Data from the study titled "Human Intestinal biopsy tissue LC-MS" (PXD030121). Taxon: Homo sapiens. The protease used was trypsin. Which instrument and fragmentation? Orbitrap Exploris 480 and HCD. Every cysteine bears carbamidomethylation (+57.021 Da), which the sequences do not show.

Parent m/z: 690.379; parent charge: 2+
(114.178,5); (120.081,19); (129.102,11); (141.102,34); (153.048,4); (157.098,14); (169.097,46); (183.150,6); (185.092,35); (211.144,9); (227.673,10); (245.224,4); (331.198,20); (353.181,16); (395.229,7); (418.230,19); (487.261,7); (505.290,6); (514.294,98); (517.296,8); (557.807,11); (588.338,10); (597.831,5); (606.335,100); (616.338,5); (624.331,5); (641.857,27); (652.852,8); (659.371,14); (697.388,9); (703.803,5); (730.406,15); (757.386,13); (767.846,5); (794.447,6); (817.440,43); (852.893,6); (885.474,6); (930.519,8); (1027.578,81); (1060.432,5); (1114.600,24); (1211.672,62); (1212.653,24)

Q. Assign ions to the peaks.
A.
331.198  y3
418.230  y4
517.296  y5
588.338  y6
659.371  y7
730.406  y8
817.440  y9
930.519  y10
1027.578  y11
514.294  y11^2
1114.600  y12
557.807  y12^2
1211.672  y13
606.335  y13^2
641.857  y14^2
169.097  b2
353.181  b4
129.102  y1-H2O
505.290  y11-H2O^2
141.102  a2
157.098  int. PS-CO
183.150  int. PL-CO
185.092  int. PS
211.144  int. PL
395.229  int. PSPL

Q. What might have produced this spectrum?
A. PAPSPLSAAAVSPSK
Reliability: firm

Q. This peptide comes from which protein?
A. Reticulon-4 (RTN4, Q9NQC3), residues 118 to 132.